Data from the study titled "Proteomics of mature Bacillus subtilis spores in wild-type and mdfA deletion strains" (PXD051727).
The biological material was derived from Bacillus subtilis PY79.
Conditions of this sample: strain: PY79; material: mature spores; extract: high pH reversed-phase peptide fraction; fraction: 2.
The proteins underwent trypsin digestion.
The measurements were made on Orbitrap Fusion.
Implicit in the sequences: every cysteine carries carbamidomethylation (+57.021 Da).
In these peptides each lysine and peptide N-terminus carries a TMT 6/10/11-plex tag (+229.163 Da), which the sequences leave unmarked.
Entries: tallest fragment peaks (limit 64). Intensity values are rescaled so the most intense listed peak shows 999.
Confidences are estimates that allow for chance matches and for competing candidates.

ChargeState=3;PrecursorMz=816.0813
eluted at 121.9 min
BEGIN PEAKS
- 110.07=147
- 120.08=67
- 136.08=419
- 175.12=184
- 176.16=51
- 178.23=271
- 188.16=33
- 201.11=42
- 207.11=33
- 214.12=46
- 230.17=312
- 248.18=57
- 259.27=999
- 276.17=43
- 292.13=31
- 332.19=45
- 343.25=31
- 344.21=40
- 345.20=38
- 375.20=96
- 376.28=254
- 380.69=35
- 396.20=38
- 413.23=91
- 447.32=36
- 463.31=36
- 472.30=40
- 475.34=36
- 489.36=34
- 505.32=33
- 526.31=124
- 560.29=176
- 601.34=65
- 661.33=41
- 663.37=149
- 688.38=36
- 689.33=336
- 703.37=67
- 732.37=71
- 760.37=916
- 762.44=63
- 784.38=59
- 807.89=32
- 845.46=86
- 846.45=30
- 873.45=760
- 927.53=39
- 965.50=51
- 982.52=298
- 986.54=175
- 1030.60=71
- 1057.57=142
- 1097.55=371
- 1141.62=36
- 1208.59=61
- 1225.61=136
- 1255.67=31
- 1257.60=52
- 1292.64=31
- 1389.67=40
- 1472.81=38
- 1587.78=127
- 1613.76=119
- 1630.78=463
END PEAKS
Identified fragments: 110.07 = immonium H, 136.08 = immonium Y, 175.12 = y1, 230.17 = whole tag, 276.17 = y2, 292.13 = int(YQ), 332.19 = y5^2, 344.21 = b1, 396.20 = y3-NH3, 413.23 = y3, 526.31 = y4, 560.29 = b3, 661.33 = a4, 663.37 = y5, 689.33 = b4, 732.37 = a5, 760.37 = b5, 762.44 = y6, 845.46 = a6, 873.45 = b6, 965.50 = y8-NH3, 982.52 = y8, 986.54 = b7, 1057.57 = b8, 1097.55 = y9, 1208.59 = y10-NH3, 1225.61 = y10
Possible sequences:
#1 NTDEALLAYQN[Deamidated]GYVHLHTR selected as M+1	strong, 85%
Formula: C105[13C]4H166N29[15N]O34 | Calculated monoisotopic mass: 2444.2287 Da | Explained intensity: 60% | From protein: DNA-directed RNA polymerase subunit beta' (rpoC, P37871) | Protein positions: 518-536 | Organism: Bacillus subtilis